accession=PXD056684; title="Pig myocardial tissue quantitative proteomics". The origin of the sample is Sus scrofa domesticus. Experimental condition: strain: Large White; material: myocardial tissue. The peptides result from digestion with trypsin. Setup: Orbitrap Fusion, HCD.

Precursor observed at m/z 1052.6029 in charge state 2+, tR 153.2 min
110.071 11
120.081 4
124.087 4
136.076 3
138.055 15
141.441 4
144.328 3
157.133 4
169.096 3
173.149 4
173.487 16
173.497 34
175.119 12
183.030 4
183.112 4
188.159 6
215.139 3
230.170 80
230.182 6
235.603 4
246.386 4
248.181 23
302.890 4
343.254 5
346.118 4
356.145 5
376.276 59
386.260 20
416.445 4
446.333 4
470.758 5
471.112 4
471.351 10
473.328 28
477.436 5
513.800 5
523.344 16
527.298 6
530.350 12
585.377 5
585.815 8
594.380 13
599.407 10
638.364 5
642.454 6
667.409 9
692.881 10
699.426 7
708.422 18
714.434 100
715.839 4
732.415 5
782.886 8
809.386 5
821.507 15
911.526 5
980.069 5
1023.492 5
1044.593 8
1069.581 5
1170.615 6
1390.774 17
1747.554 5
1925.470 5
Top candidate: LK(tmt)GADPEETILNAFK(tmt), 99%
Modifications: a TMT 6/10/11-plex tag on K2 and a TMT 6/10/11-plex tag on K15 | Formula: C90[13C]8H160N20[15N]2O28 | Theoretical neutral mass: 2103.1982 Da | Mass error: -3.3 ppm | Backbone bonds with an ion: 10 of 14 | Residues whose order the peaks leave open: L1-K2, G3-A4, P6-E8
Peak labels: 120.081: Imm-F | 230.170: intact tag | 356.145: internal PEE | 376.276: y1 | 471.351: b2 | 523.344: y2 | 585.815: b9^2+ | 594.380: y3 | 599.407: b4 | 638.364: y9-H2O^2+ | 708.422: y4 | 714.434: b5 | 821.507: y5 | 1069.581: b8 | 1170.615: b9 | 1390.774: y10